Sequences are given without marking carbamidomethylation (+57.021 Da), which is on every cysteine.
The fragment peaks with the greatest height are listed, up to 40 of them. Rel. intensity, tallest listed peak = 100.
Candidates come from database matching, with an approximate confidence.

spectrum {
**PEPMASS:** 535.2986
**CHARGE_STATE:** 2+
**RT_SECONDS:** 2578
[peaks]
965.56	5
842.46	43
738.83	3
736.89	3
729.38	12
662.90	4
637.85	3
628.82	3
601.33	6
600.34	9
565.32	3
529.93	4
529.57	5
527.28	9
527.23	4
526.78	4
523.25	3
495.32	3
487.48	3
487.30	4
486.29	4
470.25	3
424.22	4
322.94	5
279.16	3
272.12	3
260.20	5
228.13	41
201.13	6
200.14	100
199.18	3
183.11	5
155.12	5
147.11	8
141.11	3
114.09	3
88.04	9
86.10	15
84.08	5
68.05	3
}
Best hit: NILENPELK - secure, 99%
Theoretical neutral mass: 1068.5815 Da
Precursor error: +1.0 ppm
Matched intensity: 62%
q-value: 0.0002
Protein match: Monothiol glutaredoxin-S15 (L484_005131, W9QF66)
Protein positions: 109-117
Fragment assignments: 86.10 is imm. L/I, 200.14 is a2, 228.13 is b2, 486.29 is y4, 526.78 is p-NH3²⁺, 600.34 is y5, 729.38 is y6, 842.46 is y7

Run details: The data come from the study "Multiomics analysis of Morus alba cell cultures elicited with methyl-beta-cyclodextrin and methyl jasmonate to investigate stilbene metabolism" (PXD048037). Sample source (organism): Morus alba. Recorded for this sample: material: suspension culture cells; extract: total protein, phenol extraction, tryptic digest. Digestion was done with trypsin. The mass spectrometer used was 6550 iFunnel Q-TOF LC/MS, with CID as the fragmentation method.